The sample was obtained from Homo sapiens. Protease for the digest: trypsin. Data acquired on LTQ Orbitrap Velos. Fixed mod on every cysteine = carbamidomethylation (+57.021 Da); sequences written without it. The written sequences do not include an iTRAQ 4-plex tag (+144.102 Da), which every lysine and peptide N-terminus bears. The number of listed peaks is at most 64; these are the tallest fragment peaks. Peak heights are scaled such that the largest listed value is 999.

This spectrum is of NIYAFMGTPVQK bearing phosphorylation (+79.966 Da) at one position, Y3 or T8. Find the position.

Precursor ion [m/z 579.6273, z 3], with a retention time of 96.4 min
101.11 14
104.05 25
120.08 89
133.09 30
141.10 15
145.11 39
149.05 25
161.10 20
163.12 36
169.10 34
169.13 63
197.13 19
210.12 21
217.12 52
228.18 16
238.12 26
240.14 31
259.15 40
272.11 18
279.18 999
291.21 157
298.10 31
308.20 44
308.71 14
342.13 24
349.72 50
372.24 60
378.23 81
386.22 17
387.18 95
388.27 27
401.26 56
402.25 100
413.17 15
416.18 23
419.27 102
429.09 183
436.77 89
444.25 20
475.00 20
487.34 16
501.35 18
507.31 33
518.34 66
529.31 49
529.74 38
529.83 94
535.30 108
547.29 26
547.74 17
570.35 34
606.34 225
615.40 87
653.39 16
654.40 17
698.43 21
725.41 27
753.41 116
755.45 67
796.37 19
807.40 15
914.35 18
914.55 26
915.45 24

ion(s): b3 at 535.30, b4 at 606.34 and b5 at 753.41 | fits: T8 | does not fit: Y3. Localized to T8: NIYAFMGT[Phospho]PVQK.

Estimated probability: 99%
Peak identities: y1 +K (291.21) | y2 +Q (419.27) | y3 +V (518.34) | y4 +P (615.40) | y4++ (308.20) | b1 +N (259.15) | b2 +I (372.24) | b3 +Y (535.30) | b4 +A (606.34) | b5 +F (753.41) | y2-H2O (401.26) | y2-NH3 (402.25) | y5-H3PO4 (698.43) | y5-H3PO4++ (349.72) | y6-H3PO4 (755.45) | y6-H3PO4++ (378.23) | a3 (507.31) | a5 (725.41) | imm(M) (104.05) | imm(F) (120.08) | cleaved tag (145.11)